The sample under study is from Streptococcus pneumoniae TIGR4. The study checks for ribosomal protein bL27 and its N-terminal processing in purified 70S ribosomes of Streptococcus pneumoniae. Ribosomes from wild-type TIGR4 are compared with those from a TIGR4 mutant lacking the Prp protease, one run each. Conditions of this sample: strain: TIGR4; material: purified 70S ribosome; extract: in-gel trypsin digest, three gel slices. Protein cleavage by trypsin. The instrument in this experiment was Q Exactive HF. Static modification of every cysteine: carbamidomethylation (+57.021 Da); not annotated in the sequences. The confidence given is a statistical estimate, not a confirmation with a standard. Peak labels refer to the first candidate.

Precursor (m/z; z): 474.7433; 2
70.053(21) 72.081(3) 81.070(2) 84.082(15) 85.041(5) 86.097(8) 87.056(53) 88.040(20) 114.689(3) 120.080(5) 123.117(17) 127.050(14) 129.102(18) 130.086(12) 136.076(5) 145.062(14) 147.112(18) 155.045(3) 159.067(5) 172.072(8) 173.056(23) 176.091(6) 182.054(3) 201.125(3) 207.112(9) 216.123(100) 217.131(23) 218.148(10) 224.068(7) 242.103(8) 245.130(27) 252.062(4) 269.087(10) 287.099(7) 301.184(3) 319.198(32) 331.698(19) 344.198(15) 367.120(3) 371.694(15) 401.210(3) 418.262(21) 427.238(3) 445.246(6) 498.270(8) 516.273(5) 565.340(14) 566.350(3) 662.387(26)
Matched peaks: immonium V (72.08), immonium K-NH3 (84.08), immonium N (87.06), a1 (88.04), immonium F (120.08), y1-H2O (129.10), y1-NH3 (130.09), a2 (145.06), y1 (147.11), b2-H2O (155.05), b2 (173.06), y2-NH3 (201.13), y2 (218.15), b3-H2O (269.09), b3 (287.10), y3-H2O (301.18), y3 (319.20), y6^2 (331.70), int. PFV (344.20), b4-NH3 (367.12), y4 (418.26), int. PFVT (445.25), y5 (565.34), y6 (662.39)
First choice: DGNPFVTAK, firm
PTMs: none
Chemical formula: C42H65N11O14
Calculated monoisotopic mass: 947.4712 Da
Intensity explained: 53%
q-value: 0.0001
Precursor neutral mass: 947.472 Da
Order not fixed by the main ion series: D1-G2